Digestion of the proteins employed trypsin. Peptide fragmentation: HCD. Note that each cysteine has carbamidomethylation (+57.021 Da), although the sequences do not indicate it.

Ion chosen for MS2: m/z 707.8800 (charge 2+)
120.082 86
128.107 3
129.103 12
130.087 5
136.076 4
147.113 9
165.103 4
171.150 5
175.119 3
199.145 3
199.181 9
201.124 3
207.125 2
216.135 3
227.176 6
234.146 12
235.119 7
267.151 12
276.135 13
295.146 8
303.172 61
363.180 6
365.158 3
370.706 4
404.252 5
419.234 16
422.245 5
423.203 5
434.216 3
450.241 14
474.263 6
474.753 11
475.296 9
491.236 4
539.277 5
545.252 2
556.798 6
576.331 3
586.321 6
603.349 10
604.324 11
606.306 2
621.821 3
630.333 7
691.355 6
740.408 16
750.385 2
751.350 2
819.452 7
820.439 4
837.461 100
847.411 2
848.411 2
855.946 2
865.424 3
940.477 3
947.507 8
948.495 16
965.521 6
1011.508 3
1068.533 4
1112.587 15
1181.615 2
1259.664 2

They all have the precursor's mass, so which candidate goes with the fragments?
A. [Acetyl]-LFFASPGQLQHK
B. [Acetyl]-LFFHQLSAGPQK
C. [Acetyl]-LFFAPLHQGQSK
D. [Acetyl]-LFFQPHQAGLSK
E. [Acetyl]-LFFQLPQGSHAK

[Acetyl]-LFFQPHQAGLSK, listed as D. The counts of b and y ions that match are 8 for A, 8 for B, 10 for C, 19 for D and 10 for E.

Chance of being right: 99%
Peak annotations:
| m/z | ion |
|---|---|
| 147.113 | y1 |
| 234.146 | y2 |
| 404.252 | y4 |
| 603.349 | y6 |
| 740.408 | y7 |
| 370.706 | y7++ |
| 837.461 | y8 |
| 419.234 | y8++ |
| 965.521 | y9 |
| 1112.587 | y10 |
| 556.798 | y10++ |
| 1259.664 | y11 |
| 630.333 | y11++ |
| 303.172 | b2 |
| 450.241 | b3 |
| 940.477 | b7 |
| 1011.508 | b8 |
| 1068.533 | b9 |
| 1181.615 | b10 |
| 129.103 | y1-H2O |
| 130.087 | y1-NH3 |
| 216.135 | y2-H2O |
| 586.321 | y6-NH3 |
| 819.452 | y8-H2O |
| 820.439 | y8-NH3 |
| 947.507 | y9-H2O |
| 948.495 | y9-NH3 |
| 474.263 | y9-H2O++ |
| 474.753 | y9-NH3++ |
| 621.821 | y11-NH3++ |
| 128.107 | a1 |
| 422.245 | a3 |
| 201.124 | int LS |
| 207.125 | int PH-CO |
| 235.119 | int PH |
| 267.151 | int FF-CO |
| 276.135 | int FQ |
| 295.146 | int FF |
| 363.180 | int QPH |
| 423.203 | int FFQ |
| 434.216 | int PHQA |
| 491.236 | int QPHQ |
| 604.324 | int PHQAGL |
| 120.082 | imm(F) |